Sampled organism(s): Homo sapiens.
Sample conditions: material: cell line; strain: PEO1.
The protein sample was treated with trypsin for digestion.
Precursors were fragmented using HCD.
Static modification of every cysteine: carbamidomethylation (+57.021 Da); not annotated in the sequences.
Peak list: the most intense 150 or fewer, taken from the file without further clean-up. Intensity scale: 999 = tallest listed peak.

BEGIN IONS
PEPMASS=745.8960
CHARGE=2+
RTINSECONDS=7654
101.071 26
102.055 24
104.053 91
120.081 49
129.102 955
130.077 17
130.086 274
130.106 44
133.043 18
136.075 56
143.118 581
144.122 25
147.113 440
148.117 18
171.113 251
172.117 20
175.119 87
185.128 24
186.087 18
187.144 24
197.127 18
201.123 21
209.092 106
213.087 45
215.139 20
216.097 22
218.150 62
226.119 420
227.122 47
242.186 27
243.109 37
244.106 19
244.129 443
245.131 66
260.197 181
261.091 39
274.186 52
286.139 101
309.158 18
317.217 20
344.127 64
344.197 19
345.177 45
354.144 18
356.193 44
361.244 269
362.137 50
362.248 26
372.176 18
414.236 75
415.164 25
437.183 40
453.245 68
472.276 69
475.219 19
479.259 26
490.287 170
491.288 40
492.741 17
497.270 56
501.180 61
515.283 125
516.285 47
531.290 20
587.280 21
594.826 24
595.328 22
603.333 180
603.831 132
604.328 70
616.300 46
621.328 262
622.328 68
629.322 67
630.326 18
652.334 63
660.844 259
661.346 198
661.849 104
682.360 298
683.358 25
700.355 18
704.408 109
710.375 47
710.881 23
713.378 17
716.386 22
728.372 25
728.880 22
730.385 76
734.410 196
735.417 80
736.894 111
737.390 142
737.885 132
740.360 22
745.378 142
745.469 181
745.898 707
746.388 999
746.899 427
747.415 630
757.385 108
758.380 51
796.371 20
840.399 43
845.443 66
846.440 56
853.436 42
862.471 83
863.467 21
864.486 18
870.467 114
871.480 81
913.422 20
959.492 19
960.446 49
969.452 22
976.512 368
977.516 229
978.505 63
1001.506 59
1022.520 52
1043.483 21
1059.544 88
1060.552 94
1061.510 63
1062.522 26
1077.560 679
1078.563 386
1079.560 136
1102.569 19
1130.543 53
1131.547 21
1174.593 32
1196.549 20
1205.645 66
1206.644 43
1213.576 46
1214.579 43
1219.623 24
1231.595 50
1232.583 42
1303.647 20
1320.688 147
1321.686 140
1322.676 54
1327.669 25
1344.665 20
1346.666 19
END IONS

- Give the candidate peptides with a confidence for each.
  1. AVDKTNQLMETLK (prob. 0.99)

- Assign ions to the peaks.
  101.071 Q immonium, 102.055 E immonium, 104.053 M immonium, 129.102 y1-H2O, 130.086 y1-NH3, 130.106 y1-H2O isotope, 143.118 a2, 144.122 a2 isotope, 147.113 y1, 148.117 y1 isotope, 171.113 b2, 172.117 b2 isotope, 187.144 internal-TL-CO, 197.127 internal-TL-H2O, 215.139 internal-TL, 216.097 internal-TN, 242.186 y2-H2O, 243.109 internal-NQ, 244.129 internal-DK, 245.131 internal-LM, 260.197 y2, 261.091 internal-ME, 286.139 b3, 344.127 internal-MET-H2O, 345.177 internal-DKT, 356.193 internal-NQL, 361.244 y3, 362.137 internal-MET, 362.248 y3 isotope, 414.236 b4, 472.276 y4-H2O, 475.219 internal-LMET, 490.287 y4, 491.288 y4 isotope, 492.741 b9-NH3 2+, 497.270 b5-H2O, 515.283 b5, 516.285 b5 isotope, 603.333 y10 2+, 603.831 y10 2+ isotope, 604.328 y10 2+ 2nd isotope, 616.300 b11 2+, 621.328 y5, 622.328 y5 isotope, 629.322 b6, 630.326 b6 isotope, 652.334 y11-NH3 2+, 660.844 y11 2+, 661.346 y11 2+ isotope, 661.849 y11 2+ 2nd isotope, 710.375 y12 2+, 710.881 y12 2+ isotope, 734.410 y6, 735.417 y6 isotope, 736.894 precursor-H2O 2+, 737.390 precursor-NH3 2+, 740.360 b7-NH3, 745.898 precursor 2+, 757.385 b7, 845.443 y7-NH3, 846.440 y7-NH3 isotope, 853.436 b8-NH3, 862.471 y7, 870.467 b8, 959.492 y8-NH3, 976.512 y8, 977.516 y8 isotope, 1001.506 b9, 1059.544 y9-H2O, 1060.552 y9-H2O isotope, 1077.560 y9, 1078.563 y9 isotope, 1079.560 y9 2nd isotope, 1130.543 b10, 1131.547 b10 isotope, 1205.645 y10, 1206.644 y10 isotope, 1213.576 b11-H2O, 1214.579 b11-H2O isotope, 1231.595 b11, 1303.647 y11-NH3, 1320.688 y11, 1321.686 y11 isotope, 1327.669 b12-NH3

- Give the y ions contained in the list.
  y1, y2, y3, y4, y5, y6, y7, y8, y9, y10, y11 and y12.

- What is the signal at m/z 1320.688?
  Assignment for m/z 1320.688: y11, i.e. the last 11 residues (DKTNQLMETLK), charge 1+.

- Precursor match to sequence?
  The theoretical m/z is 745.8978, which gives an error of -2.4 ppm.